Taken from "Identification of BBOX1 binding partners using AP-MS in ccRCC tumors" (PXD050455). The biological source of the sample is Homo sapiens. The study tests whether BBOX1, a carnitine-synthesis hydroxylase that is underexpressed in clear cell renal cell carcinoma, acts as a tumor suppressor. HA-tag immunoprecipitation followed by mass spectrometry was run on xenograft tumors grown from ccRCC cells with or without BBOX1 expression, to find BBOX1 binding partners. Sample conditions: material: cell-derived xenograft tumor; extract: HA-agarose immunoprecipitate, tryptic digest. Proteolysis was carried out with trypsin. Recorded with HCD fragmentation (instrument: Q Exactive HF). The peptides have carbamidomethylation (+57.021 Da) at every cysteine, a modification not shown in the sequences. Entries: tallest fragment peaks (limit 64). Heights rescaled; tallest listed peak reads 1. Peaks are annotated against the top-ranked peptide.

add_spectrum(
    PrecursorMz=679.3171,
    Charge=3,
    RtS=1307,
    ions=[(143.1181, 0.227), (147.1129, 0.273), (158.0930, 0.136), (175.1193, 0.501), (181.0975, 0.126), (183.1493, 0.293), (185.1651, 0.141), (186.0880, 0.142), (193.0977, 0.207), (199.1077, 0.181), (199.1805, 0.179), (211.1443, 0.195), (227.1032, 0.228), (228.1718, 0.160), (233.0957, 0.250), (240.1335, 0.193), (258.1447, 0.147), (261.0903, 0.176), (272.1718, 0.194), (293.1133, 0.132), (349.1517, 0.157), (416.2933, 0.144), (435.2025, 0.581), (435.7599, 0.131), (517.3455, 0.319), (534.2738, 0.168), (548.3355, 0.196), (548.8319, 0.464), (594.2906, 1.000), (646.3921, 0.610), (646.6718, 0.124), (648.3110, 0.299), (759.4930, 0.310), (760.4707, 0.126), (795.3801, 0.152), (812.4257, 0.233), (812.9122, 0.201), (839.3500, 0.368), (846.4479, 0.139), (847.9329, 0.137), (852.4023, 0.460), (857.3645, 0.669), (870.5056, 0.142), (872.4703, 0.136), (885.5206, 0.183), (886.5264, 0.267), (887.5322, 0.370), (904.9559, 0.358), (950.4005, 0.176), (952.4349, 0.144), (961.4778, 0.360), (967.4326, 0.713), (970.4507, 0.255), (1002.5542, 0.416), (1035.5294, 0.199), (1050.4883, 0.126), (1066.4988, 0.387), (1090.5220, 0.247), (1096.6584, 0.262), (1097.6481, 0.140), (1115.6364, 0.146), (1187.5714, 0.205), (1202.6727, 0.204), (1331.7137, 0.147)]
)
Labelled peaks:
mz,ion
147.11,y(1) +K
435.20,y(3) +CQ
534.27,y(4) +V
648.31,y(5) +N
795.38,y(6) +F
852.40,y(7) +G
967.43,y(8) +D
1066.50,y(9) +V
857.36,b(9)
970.45,b(10) +I
258.14,y(2)-NH3
950.40,y(8)-NH3
839.35,b(9)-H2O
952.43,b(10)-H2O
Sequence: QTVTGGD(-18.01)SEIVDGFNVCQK
P(correct): 0.30
Also possible: QT(-18.01)VTGGDSEIVDGFNVCQK - 0.20; QTVT(-18.01)GGDSEIVDGFNVCQK - 0.20; QTVTGGDSE(-18.01)IVDGFNVCQK - 0.10; something unlisted - 0.20